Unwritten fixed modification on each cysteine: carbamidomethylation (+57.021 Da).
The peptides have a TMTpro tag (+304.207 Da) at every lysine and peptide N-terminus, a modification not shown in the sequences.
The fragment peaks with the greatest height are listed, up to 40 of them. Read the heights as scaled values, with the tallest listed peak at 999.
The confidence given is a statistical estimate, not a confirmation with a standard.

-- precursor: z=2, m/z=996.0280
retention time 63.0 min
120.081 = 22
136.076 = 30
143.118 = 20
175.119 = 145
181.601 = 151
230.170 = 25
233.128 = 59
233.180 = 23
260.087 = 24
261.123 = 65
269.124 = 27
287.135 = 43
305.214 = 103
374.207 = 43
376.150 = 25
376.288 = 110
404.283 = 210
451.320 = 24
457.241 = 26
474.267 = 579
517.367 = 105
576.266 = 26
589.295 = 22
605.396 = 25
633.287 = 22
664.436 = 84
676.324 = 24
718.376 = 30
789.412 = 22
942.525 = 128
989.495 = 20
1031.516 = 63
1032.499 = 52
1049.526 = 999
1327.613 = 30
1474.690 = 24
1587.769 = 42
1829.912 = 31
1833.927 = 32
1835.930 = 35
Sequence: VLFYDPYLSDGIER [confident, 99%]
Theoretical neutral mass: 1990.0372 Da
Bond coverage: 9 of 13
Protein match: C-terminal-binding protein 1 (Ctbp1, O88712)
Neutral mass: 1990.041 Da
Specificity: one end was not made by the enzyme
Residues whose order the peaks leave open: Y4-D5, P6-Y7, G11-E13
Matched peaks:
imm(F) 120.081
imm(Y) 136.076
y1 175.119
int PY-CO 233.128
int SDG 260.087
int PY 261.123
y2-NH3 287.135
intact tag 305.214
int PYL 374.207
int YDP 376.150
a1 376.288
b1 404.283
y4-NH3 457.241
y4 474.267
b2 517.367
int PYLSD 576.266
y5 589.295
int PYLSDG 633.287
b3 664.436
y6 676.324
y7 789.412
b5 942.525
y9-H2O 1031.516
y9-NH3 1032.499
y9 1049.526
y11 1327.613
y12 1474.690
y13 1587.769

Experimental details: The biological source of the sample is Mus musculus. The study develops a luminescence-based high-throughput assay for GLUT4 translocation and identifies a small-molecule insulin sensitizer that acts through Unc119 proteins, independently of PPAR. Proteomics samples were TMTpro 16-plex labelled, pooled and fractionated, so each run holds a mix of conditions. Proteolysis: trypsin. Setup: Orbitrap Eclipse, HCD.